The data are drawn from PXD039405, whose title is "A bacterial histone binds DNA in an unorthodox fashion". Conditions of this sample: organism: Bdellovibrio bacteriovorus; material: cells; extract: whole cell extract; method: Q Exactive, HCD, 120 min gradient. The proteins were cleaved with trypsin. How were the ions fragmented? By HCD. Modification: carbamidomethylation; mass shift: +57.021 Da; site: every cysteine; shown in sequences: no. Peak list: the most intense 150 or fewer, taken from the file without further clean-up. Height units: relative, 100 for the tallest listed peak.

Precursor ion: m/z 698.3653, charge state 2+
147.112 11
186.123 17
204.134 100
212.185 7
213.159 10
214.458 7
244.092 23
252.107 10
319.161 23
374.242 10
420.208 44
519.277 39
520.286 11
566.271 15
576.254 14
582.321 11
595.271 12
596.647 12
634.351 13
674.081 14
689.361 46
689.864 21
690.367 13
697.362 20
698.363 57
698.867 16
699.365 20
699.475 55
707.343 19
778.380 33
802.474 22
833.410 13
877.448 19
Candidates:
* ENVNHLAVVTDGK 99%
Molecular formula: C59H98N18O21; Calculated mass: 1394.7154 Da; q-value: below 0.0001; Protein's organism: Bdellovibrio bacteriovorus
Ion assignments:
| m/z | ion |
|---|---|
| 204.13 | y(2) |
| 698.36 | parent(2+) |
| 689.36 | parent-H2O(2+) |
| 420.21 | y(4) |
| 519.28 | y(5) |
| 778.38 | b(7) |
| 319.16 | y(3) |
| 244.09 | b(2) |
| 802.47 | y(8) |
| 689.86 | parent-H2O(2+) isotope |
| 699.37 | parent(2+) 2nd isotope |
| 877.45 | b(8) |
| 707.34 | b(6) |
| 186.12 | y(2)-H2O |
| 698.87 | parent(2+) isotope |
| 576.25 | b(5)-H2O |
| 690.37 | parent-H2O(2+) 2nd isotope |
| 147.11 | y(1) |
| 252.11 | internal NH |